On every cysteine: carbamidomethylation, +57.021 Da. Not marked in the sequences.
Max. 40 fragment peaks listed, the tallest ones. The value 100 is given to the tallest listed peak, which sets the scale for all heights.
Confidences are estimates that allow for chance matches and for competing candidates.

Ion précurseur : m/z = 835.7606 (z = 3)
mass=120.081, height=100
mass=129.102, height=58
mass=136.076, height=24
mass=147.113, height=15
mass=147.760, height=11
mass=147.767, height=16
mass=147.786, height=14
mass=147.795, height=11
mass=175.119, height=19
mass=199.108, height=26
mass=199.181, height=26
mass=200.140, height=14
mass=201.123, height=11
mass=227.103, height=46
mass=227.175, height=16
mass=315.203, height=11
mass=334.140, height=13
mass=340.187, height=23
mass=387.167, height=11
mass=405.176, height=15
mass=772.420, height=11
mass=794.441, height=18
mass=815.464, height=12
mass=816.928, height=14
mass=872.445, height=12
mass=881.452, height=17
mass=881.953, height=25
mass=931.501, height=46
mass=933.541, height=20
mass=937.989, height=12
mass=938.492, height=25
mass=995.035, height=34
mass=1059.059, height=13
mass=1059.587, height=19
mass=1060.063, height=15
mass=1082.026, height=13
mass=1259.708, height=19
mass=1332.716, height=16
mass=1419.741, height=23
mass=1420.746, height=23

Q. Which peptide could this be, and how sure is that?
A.
- SGFPELIENVCSLKHEYTLIR (fairly confident, 90%)

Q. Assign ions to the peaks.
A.
y1	175.119
y6	794.441
y7	931.501
y8	1059.587
y10	1259.708
y11	1419.741
y13²⁺	816.928
y14²⁺	881.452
y15²⁺	937.989
y17²⁺	1059.059
y14-H2O²⁺	872.445
int(PEL)	340.187
immonium F	120.081
immonium Y	136.076
y14²⁺ M+1	881.953
y15²⁺ M+1	938.492
y11 M+1	1420.746

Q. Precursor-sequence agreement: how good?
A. We calculate m/z 835.7651, so the error is -5.3 ppm.

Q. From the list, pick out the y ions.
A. y1, y6, y7, y8, y10, y11, y13, y14, y15 and y17.